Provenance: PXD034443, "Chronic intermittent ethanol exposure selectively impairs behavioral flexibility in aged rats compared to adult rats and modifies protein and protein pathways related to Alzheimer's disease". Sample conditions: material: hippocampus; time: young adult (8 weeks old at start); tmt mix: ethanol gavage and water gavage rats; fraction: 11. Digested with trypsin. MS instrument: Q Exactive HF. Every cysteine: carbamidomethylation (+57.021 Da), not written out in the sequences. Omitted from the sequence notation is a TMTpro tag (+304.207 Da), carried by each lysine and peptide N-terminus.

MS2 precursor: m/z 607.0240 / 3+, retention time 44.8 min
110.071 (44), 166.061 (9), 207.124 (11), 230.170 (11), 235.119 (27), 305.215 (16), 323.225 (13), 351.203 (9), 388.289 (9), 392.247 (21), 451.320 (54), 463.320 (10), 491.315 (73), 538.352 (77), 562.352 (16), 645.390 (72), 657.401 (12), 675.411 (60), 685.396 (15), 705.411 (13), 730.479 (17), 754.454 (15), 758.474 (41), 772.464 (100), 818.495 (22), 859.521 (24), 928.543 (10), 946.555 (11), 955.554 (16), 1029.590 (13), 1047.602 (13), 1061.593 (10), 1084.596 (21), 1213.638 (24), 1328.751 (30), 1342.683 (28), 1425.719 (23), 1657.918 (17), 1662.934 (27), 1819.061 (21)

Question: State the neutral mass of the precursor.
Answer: The expression (m/z − 1.00728) × 3 evaluates to 1818.050 Da.

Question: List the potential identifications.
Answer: SVPGITSTPHSK - very strong, 99%

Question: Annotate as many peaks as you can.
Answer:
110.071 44 H immonium
166.061 9 unassigned
207.124 11 PH-CO internal
230.170 11 unassigned
235.119 27 PH internal
305.215 16 tag ion
323.225 13 unassigned
351.203 9 unassigned
388.289 9 unassigned
392.247 21 b1
451.320 54 y1
463.320 10 a2
491.315 73 b2
538.352 77 y2
562.352 16 unassigned
645.390 72 b4
657.401 12 y3-H2O
675.411 60 y3
685.396 15 unassigned
705.411 13 y11-H2O^2
730.479 17 a5
754.454 15 y4-H2O
758.474 41 b5
772.464 100 y4
818.495 22 unassigned
859.521 24 b6
928.543 10 b7-H2O
946.555 11 b7
955.554 16 unassigned
1029.590 13 b8-H2O
1047.602 13 b8
1061.593 10 y7
1084.596 21 unassigned
1213.638 24 unassigned
1328.751 30 y10
1342.683 28 unassigned
1425.719 23 unassigned
1657.918 17 unassigned
1662.934 27 unassigned
1819.061 21 precursor

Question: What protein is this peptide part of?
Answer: A-kinase anchor protein 2 (Akap2, Q5U301), residues 12 to 23 (not unique: other genes encoding it, 2).